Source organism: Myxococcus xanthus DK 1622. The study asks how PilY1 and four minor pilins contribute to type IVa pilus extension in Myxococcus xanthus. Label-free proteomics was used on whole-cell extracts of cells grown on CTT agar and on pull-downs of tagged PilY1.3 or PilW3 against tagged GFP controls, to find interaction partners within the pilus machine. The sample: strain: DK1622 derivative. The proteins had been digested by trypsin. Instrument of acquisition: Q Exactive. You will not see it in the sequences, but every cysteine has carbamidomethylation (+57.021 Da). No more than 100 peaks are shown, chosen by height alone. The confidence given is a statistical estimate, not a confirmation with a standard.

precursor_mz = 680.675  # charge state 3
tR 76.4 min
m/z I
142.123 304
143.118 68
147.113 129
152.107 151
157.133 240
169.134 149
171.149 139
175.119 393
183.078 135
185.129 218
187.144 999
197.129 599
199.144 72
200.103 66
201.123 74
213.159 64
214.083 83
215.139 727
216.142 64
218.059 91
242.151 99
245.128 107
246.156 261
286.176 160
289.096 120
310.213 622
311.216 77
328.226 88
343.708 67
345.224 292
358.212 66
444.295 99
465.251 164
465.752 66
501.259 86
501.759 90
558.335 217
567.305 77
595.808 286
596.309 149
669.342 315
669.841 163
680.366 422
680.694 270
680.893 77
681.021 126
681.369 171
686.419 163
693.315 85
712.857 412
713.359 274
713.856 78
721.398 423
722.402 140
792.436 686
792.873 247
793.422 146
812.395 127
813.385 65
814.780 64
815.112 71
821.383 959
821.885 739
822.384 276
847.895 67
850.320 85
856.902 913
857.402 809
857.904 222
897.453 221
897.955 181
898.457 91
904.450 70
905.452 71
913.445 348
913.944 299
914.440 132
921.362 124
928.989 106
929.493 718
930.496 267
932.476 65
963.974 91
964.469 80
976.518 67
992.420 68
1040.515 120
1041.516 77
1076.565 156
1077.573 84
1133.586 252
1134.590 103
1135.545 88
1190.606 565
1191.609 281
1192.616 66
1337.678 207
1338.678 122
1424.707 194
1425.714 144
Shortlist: {"LTLAGCSFGGFHAYNVGLR": 0.99}
PTMs: only the fixed ones | Molecular formula: C92H138N26O25S | Share of listed intensity explained: 75% | Bond coverage: 17 of 18 | Source protein: Esterase (MXAN_7021, Q1CWT9) | Protein positions: 111-129 | Order taken from the database: G17-L18
Identified fragments: 157.13 [internal-LA-CO]; 175.12 [y1]; 185.13 [internal-LA]; 187.14 [a2]; 197.13 [b2-H2O]; 215.14 [b2]; 216.14 [b2 isotope]; 218.06 [internal-GC]; 242.15 [internal-LAG]; 286.18 [internal-TLA]; 289.10 [internal-AGC]; 310.21 [b3-H2O]; 311.22 [b3-H2O isotope]; 328.23 [b3]; 345.22 [y3]; 444.30 [y4]; 465.25 [y8^2]; 465.75 [y8^2 isotope]; 558.34 [y5]; 595.81 [y11^2]; 596.31 [y11^2 isotope]; 669.34 [y12^2]; 669.84 [y12^2 isotope]; 712.86 [y13^2]; 713.36 [y13^2 isotope]; 713.86 [y13^2 2nd isotope]; 721.40 [y6]; 722.40 [y6 isotope]; 792.44 [y7]; 792.87 [y14^2]; 821.38 [y15^2]; 821.89 [y15^2 isotope]; 822.38 [y15^2 2nd isotope]; 847.90 [y16-H2O^2]; 856.90 [y16^2]; 857.40 [y16^2 isotope]; 857.90 [y16^2 2nd isotope]; 913.45 [y17^2]; 913.94 [y17^2 isotope]; 914.44 [y17^2 2nd isotope]; 929.49 [y8]; 930.50 [y8 isotope]; 963.97 [y18^2]; 964.47 [y18^2 isotope]; 1076.57 [y9]; 1077.57 [y9 isotope]; 1133.59 [y10]; 1134.59 [y10 isotope]; 1190.61 [y11]; 1191.61 [y11 isotope]; 1192.62 [y11 2nd isotope]; 1337.68 [y12]; 1338.68 [y12 isotope]; 1424.71 [y13]; 1425.71 [y13 isotope]